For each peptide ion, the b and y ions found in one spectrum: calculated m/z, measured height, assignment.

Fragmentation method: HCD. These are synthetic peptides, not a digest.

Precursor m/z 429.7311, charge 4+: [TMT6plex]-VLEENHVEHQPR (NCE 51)
MZ: 136.5895; ab: 3; assignment: y(2)^2
MZ: 175.1190; ab: 66; assignment: y(1)
MZ: 269.1483; ab: 1; assignment: y(4)^2
MZ: 272.1717; ab: 49; assignment: y(2)
MZ: 329.2386; ab: 100; assignment: b(1)
MZ: 383.2037; ab: 19; assignment: y(6)^2
MZ: 400.2303; ab: 9; assignment: y(3)
MZ: 442.3227; ab: 35; assignment: b(2)
MZ: 537.2892; ab: 11; assignment: y(4)
MZ: 571.3653; ab: 22; assignment: b(3)
MZ: 666.3318; ab: 6; assignment: y(5)
MZ: 700.4079; ab: 13; assignment: b(4)
MZ: 765.4002; ab: 3; assignment: y(6)
MZ: 814.4508; ab: 10; assignment: b(5)

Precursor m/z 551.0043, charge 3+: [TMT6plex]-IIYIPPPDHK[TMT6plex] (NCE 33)
MZ: 257.1710; ab: 10; assignment: y(2)^2
MZ: 314.6844; ab: 2; assignment: y(3)^2
MZ: 343.2543; ab: 7; assignment: b(1)
MZ: 363.2108; ab: 12; assignment: y(4)^2
MZ: 376.2757; ab: 12; assignment: y(1)
MZ: 411.7372; ab: 62; assignment: y(5)^2
MZ: 456.3383; ab: 18; assignment: b(2)
MZ: 460.2636; ab: 100; assignment: y(6)^2
MZ: 513.3347; ab: 28; assignment: y(2)
MZ: 619.4017; ab: 76; assignment: b(3)
MZ: 628.3616; ab: 8; assignment: y(3)
MZ: 725.4144; ab: 42; assignment: y(4)
MZ: 732.4857; ab: 89; assignment: b(4)
MZ: 822.4671; ab: 27; assignment: y(5)
MZ: 919.5199; ab: 5; assignment: y(6)

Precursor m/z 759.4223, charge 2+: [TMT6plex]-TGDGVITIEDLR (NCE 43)
MZ: 175.1190; ab: 30; assignment: y(1)
MZ: 288.2030; ab: 100; assignment: y(2)
MZ: 331.2179; ab: 7; assignment: b(1)
MZ: 388.2393; ab: 3; assignment: b(2)
MZ: 403.2299; ab: 6; assignment: y(3)
MZ: 503.2663; ab: 23; assignment: b(3)
MZ: 532.2725; ab: 1; assignment: y(4)
MZ: 560.2878; ab: 17; assignment: b(4)
MZ: 645.3566; ab: 1; assignment: y(5)
MZ: 659.3562; ab: 26; assignment: b(5)
MZ: 746.4043; ab: 2; assignment: y(6)
MZ: 772.4402; ab: 10; assignment: b(6)
MZ: 859.4883; ab: 2; assignment: y(7)
MZ: 873.4879; ab: 7; assignment: b(7)
MZ: 958.5568; ab: 1; assignment: y(8)
MZ: 1015.5782; ab: 12; assignment: y(9)
MZ: 1115.6146; ab: 1; assignment: b(9)
MZ: 1187.6266; ab: 2; assignment: y(11)
MZ: 1230.6415; ab: 3; assignment: b(10)

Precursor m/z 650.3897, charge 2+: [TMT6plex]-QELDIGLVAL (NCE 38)
MZ: 132.1019; ab: 7; assignment: y(1)
MZ: 203.1390; ab: 11; assignment: y(2)
MZ: 358.2288; ab: 2; assignment: b(1)
MZ: 487.2714; ab: 7; assignment: b(2)
MZ: 715.3824; ab: 45; assignment: b(4)
MZ: 828.4664; ab: 11; assignment: b(5)
MZ: 885.4879; ab: 100; assignment: b(6)
MZ: 998.5720; ab: 41; assignment: b(7)
MZ: 1097.6404; ab: 3; assignment: b(8)

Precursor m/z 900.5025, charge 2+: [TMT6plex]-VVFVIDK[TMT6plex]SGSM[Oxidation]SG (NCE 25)
MZ: 329.2386; ab: 100; assignment: b(1)
MZ: 428.3070; ab: 73; assignment: b(2)
MZ: 541.1923; ab: 8; assignment: y(6)
MZ: 575.3754; ab: 43; assignment: b(3)
MZ: 630.4100; ab: 34; assignment: b(7)^2
MZ: 673.9260; ab: 24; assignment: b(8)^2
MZ: 674.4438; ab: 69; assignment: b(4)
MZ: 702.4368; ab: 13; assignment: b(9)^2
MZ: 745.9528; ab: 16; assignment: b(10)^2
MZ: 787.5280; ab: 32; assignment: b(5)
MZ: 819.4705; ab: 36; assignment: b(11)^2
MZ: 862.9865; ab: 26; assignment: b(12)^2
MZ: 898.4501; ab: 82; assignment: y(7)
MZ: 902.5549; ab: 93; assignment: b(6)
MZ: 1013.4771; ab: 28; assignment: y(8)
MZ: 1126.5612; ab: 24; assignment: y(9)
MZ: 1225.6295; ab: 15; assignment: y(10)
MZ: 1259.8127; ab: 8; assignment: b(7)
MZ: 1372.6980; ab: 24; assignment: y(11)
MZ: 1471.7664; ab: 16; assignment: y(12)

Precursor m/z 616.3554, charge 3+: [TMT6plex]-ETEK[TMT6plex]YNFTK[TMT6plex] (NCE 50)
MZ: 359.2128; ab: 100; assignment: b(1)
MZ: 376.2757; ab: 71; assignment: y(1)
MZ: 460.2605; ab: 50; assignment: b(2)
MZ: 473.7841; ab: 9; assignment: b(4)^2
MZ: 477.3234; ab: 49; assignment: y(2)
MZ: 555.3158; ab: 4; assignment: b(5)^2
MZ: 589.3031; ab: 79; assignment: b(3)
MZ: 612.3373; ab: 12; assignment: b(6)^2
MZ: 624.3918; ab: 25; assignment: y(3)
MZ: 738.4348; ab: 21; assignment: y(4)
MZ: 901.4981; ab: 21; assignment: y(5)
MZ: 946.5610; ab: 5; assignment: b(4)

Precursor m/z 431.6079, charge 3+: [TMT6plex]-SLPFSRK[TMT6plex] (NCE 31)
MZ: 310.2081; ab: 2; assignment: y(3)^2
MZ: 317.2022; ab: 6; assignment: b(1)
MZ: 376.2757; ab: 17; assignment: y(1)
MZ: 430.2863; ab: 40; assignment: b(2)
MZ: 432.2687; ab: 100; assignment: y(5)^2
MZ: 459.2740; ab: 7; assignment: b(6)^2
MZ: 488.8107; ab: 4; assignment: y(6)^2
MZ: 674.4075; ab: 7; assignment: b(4)
MZ: 761.4395; ab: 2; assignment: b(5)
MZ: 863.5300; ab: 2; assignment: y(5)

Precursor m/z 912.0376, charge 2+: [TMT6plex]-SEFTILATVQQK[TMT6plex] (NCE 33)
MZ: 317.2022; ab: 43; assignment: b(1)
MZ: 376.2757; ab: 100; assignment: y(1)
MZ: 446.2448; ab: 94; assignment: b(2)
MZ: 504.3343; ab: 71; assignment: y(2)
MZ: 593.3132; ab: 58; assignment: b(3)
MZ: 632.3929; ab: 85; assignment: y(3)
MZ: 694.3609; ab: 84; assignment: b(4)
MZ: 731.4613; ab: 41; assignment: y(4)
MZ: 807.4450; ab: 98; assignment: b(5)
MZ: 832.5090; ab: 67; assignment: y(5)
MZ: 920.5291; ab: 88; assignment: b(6)
MZ: 991.5662; ab: 52; assignment: b(7)
MZ: 1016.6302; ab: 69; assignment: y(7)
MZ: 1092.6139; ab: 24; assignment: b(8)
MZ: 1129.7142; ab: 22; assignment: y(8)
MZ: 1191.6823; ab: 6; assignment: b(9)
MZ: 1230.7620; ab: 17; assignment: y(9)
MZ: 1319.7408; ab: 10; assignment: b(10)
MZ: 1377.8303; ab: 15; assignment: y(10)
MZ: 1447.7994; ab: 5; assignment: b(11)
MZ: 1506.8729; ab: 5; assignment: y(11)

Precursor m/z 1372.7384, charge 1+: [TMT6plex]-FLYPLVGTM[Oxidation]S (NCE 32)
MZ: 253.0853; ab: 1; assignment: y(2)
MZ: 377.2386; ab: 21; assignment: b(1)
MZ: 411.1544; ab: 2; assignment: y(4)
MZ: 490.3227; ab: 53; assignment: b(2)
MZ: 510.2228; ab: 3; assignment: y(5)
MZ: 653.3860; ab: 100; assignment: b(3)
MZ: 720.3597; ab: 14; assignment: y(7)
MZ: 750.4388; ab: 9; assignment: b(4)
MZ: 863.5228; ab: 46; assignment: b(5)
MZ: 883.4230; ab: 3; assignment: y(8)
MZ: 962.5912; ab: 40; assignment: b(6)
MZ: 1019.6127; ab: 11; assignment: b(7)
MZ: 1120.6604; ab: 10; assignment: b(8)
MZ: 1267.6958; ab: 1; assignment: b(9)

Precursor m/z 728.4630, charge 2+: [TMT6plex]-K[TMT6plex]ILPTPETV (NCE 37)
MZ: 118.0863; ab: 5; assignment: y(1)
MZ: 219.1339; ab: 27; assignment: y(2)
MZ: 348.1765; ab: 4; assignment: y(3)
MZ: 445.2293; ab: 46; assignment: y(4)
MZ: 455.8281; ab: 15; assignment: b(4)^2
MZ: 506.3520; ab: 100; assignment: b(5)^2
MZ: 546.2770; ab: 3; assignment: y(5)
MZ: 554.8784; ab: 3; assignment: b(6)^2
MZ: 587.4281; ab: 49; assignment: b(1)
MZ: 619.3997; ab: 64; assignment: b(7)^2
MZ: 643.3297; ab: 8; assignment: y(6)
MZ: 669.9235; ab: 18; assignment: b(8)^2
MZ: 700.5121; ab: 45; assignment: b(2)
MZ: 813.5963; ab: 71; assignment: b(3)
MZ: 910.6490; ab: 4; assignment: b(4)
MZ: 1011.6967; ab: 40; assignment: b(5)
MZ: 1237.7920; ab: 5; assignment: b(7)

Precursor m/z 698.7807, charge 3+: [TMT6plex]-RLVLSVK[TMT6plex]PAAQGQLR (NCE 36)
MZ: 175.1190; ab: 61; assignment: y(1)
MZ: 288.2030; ab: 4; assignment: y(2)
MZ: 299.7155; ab: 1; assignment: b(3)^2
MZ: 386.2713; ab: 29; assignment: b(1)
MZ: 399.7736; ab: 3; assignment: b(5)^2
MZ: 420.7379; ab: 4; assignment: y(8)^2
MZ: 473.2831; ab: 6; assignment: y(4)
MZ: 499.3554; ab: 4; assignment: b(2)
MZ: 598.4238; ab: 3; assignment: b(3)
MZ: 599.3669; ab: 20; assignment: y(9)^2
MZ: 601.3416; ab: 9; assignment: y(5)
MZ: 627.9368; ab: 100; assignment: b(7)^2
MZ: 648.9011; ab: 6; assignment: y(10)^2
MZ: 672.3787; ab: 11; assignment: y(6)
MZ: 692.4171; ab: 17; assignment: y(11)^2
MZ: 711.5079; ab: 6; assignment: b(4)
MZ: 711.9817; ab: 14; assignment: b(9)^2
MZ: 743.4158; ab: 9; assignment: y(7)
MZ: 747.5002; ab: 13; assignment: b(10)^2
MZ: 748.9592; ab: 11; assignment: y(12)^2
MZ: 811.5295; ab: 20; assignment: b(11)^2
MZ: 840.0403; ab: 20; assignment: b(12)^2
MZ: 840.4686; ab: 96; assignment: y(8)
MZ: 855.0354; ab: 39; assignment: y(14)^2
MZ: 897.6083; ab: 10; assignment: b(6)
MZ: 904.0695; ab: 43; assignment: b(13)^2
MZ: 960.6116; ab: 77; assignment: b(14)^2
MZ: 1197.7266; ab: 6; assignment: y(9)
MZ: 1254.8662; ab: 3; assignment: b(7)
MZ: 1496.9110; ab: 3; assignment: y(12)

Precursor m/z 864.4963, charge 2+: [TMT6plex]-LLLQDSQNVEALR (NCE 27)
MZ: 175.1190; ab: 48; assignment: y(1)
MZ: 288.2030; ab: 6; assignment: y(2)
MZ: 343.2543; ab: 100; assignment: b(1)
MZ: 359.2401; ab: 47; assignment: y(3)
MZ: 456.3383; ab: 89; assignment: b(2)
MZ: 488.2827; ab: 12; assignment: y(4)
MZ: 569.4224; ab: 60; assignment: b(3)
MZ: 580.2888; ab: 1; assignment: y(10)^2
MZ: 587.3511; ab: 6; assignment: y(5)
MZ: 693.3728; ab: 1; assignment: y(12)^2
MZ: 697.4810; ab: 31; assignment: b(4)
MZ: 701.3940; ab: 8; assignment: y(6)
MZ: 812.5079; ab: 97; assignment: b(5)
MZ: 829.4526; ab: 6; assignment: y(7)
MZ: 899.5400; ab: 7; assignment: b(6)
MZ: 916.4847; ab: 88; assignment: y(8)
MZ: 1027.5985; ab: 7; assignment: b(7)
MZ: 1031.5116; ab: 22; assignment: y(9)
MZ: 1141.6415; ab: 9; assignment: b(8)
MZ: 1159.5702; ab: 28; assignment: y(10)
MZ: 1240.7098; ab: 9; assignment: b(9)
MZ: 1272.6543; ab: 34; assignment: y(11)
MZ: 1369.7524; ab: 16; assignment: b(10)
MZ: 1385.7383; ab: 36; assignment: y(12)
MZ: 1440.7896; ab: 7; assignment: b(11)
MZ: 1553.8737; ab: 9; assignment: b(12)

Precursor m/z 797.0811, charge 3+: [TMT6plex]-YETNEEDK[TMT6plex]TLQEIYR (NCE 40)
MZ: 175.1190; ab: 100; assignment: y(1)
MZ: 338.1823; ab: 21; assignment: y(2)
MZ: 393.2336; ab: 43; assignment: b(1)
MZ: 451.2664; ab: 36; assignment: y(3)
MZ: 522.2761; ab: 46; assignment: b(2)
MZ: 580.3090; ab: 15; assignment: y(4)
MZ: 623.3238; ab: 18; assignment: b(3)
MZ: 640.3822; ab: 62; assignment: y(8)^2
MZ: 697.8957; ab: 10; assignment: y(9)^2
MZ: 708.3675; ab: 15; assignment: y(5)
MZ: 734.3720; ab: 17; assignment: b(8)^2
MZ: 737.3668; ab: 30; assignment: b(4)
MZ: 762.4170; ab: 10; assignment: y(10)^2
MZ: 784.8959; ab: 24; assignment: b(9)^2
MZ: 821.4516; ab: 21; assignment: y(6)
MZ: 826.9383; ab: 4; assignment: y(11)^2
MZ: 841.4379; ab: 17; assignment: b(10)^2
MZ: 866.4093; ab: 24; assignment: b(5)
MZ: 883.9597; ab: 5; assignment: y(12)^2
MZ: 905.4672; ab: 26; assignment: b(11)^2
MZ: 922.4993; ab: 25; assignment: y(7)
MZ: 934.4836; ab: 12; assignment: y(13)^2
MZ: 969.9885; ab: 24; assignment: b(12)^2
MZ: 995.4519; ab: 15; assignment: b(6)
MZ: 999.0049; ab: 7; assignment: y(14)^2
MZ: 1026.5305; ab: 4; assignment: b(13)^2
MZ: 1108.0621; ab: 19; assignment: b(14)^2
MZ: 1110.4789; ab: 52; assignment: b(7)
MZ: 1279.7572; ab: 6; assignment: y(8)